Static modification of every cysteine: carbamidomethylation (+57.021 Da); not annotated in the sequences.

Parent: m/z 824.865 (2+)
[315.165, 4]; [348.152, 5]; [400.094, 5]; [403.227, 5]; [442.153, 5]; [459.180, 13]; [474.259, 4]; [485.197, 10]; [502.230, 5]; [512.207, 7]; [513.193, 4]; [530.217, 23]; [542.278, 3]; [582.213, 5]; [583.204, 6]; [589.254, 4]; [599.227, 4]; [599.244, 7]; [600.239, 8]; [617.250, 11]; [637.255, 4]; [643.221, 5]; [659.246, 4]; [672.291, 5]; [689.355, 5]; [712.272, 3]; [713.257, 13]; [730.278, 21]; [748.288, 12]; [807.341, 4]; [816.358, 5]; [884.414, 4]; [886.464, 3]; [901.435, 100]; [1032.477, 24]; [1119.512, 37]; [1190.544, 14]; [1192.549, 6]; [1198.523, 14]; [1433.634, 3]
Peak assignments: no assignments
Call: not identified

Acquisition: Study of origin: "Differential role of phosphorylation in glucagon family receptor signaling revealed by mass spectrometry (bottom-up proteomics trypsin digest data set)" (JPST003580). The sample was prepared from Homo sapiens. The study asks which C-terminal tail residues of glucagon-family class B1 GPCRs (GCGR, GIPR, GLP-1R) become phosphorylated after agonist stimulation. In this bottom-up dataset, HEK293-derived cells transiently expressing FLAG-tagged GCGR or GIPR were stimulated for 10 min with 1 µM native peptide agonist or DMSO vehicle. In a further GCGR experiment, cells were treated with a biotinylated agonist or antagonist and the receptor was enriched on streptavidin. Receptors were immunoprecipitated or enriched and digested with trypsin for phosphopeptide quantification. The sample: strain: FreeStyle 293-F; material: cells; treatment: vehicle (DMSO); time: 10 min. Proteins were subjected to digestion with trypsin.